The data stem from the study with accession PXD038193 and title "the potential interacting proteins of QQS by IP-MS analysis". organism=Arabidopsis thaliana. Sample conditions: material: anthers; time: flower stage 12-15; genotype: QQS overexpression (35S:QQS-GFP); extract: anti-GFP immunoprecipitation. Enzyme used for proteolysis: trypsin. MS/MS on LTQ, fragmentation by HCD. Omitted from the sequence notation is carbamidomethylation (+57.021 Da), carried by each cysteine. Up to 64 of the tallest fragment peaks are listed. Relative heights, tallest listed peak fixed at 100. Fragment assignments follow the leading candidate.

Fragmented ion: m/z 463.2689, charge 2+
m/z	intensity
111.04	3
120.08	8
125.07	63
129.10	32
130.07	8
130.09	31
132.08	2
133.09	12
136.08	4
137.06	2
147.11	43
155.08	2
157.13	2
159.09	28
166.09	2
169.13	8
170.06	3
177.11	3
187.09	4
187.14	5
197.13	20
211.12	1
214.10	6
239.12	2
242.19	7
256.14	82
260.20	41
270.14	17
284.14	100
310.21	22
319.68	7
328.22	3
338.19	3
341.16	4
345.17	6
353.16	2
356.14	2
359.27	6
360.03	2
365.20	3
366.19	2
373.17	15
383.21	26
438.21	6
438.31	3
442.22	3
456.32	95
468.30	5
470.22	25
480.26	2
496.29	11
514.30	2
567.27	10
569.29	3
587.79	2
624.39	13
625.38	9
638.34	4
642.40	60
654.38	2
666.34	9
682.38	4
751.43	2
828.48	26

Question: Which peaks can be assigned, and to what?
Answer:
| m/z | ion |
|---|---|
| 147.11 | y1 +K |
| 260.20 | y2 +L |
| 359.27 | y3 +V |
| 456.32 | y4 +P |
| 642.40 | y5 +W |
| 828.48 | y6 +W |
| 284.14 | b2 +PW |
| 470.22 | b3 +W |
| 567.27 | b4 +P |
| 666.34 | b5 +V |
| 129.10 | y1-H2O |
| 130.09 | y1-NH3 |
| 242.19 | y2-H2O |
| 438.31 | y4-H2O |
| 256.14 | a2 |
| 442.22 | a3 |
| 638.34 | a5 |
| 169.13 | int(PV-CO) |
| 197.13 | int(PV) |
| 310.21 | int(PVL) |
| 345.17 | int(WW-CO) |
| 373.17 | int(WW) |
| 383.21 | int(WPV) |
| 496.29 | int(WPVL) |
| 569.29 | int(WWPV) |
| 159.09 | imm(W) |

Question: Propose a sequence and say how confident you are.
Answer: PWWPVLK - near certain, 99%

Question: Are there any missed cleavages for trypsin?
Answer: No, none.

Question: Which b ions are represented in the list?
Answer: b2, b3, b4 and b5.

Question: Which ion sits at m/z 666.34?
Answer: Ion: b5. m/z: 666.34. Corresponds to the first 5 residues (PWWPV), charge 1+.

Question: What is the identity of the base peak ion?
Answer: The ion b2 gives the peak at m/z 284.14; it corresponds to the first 2 residues (PW), charge 1+.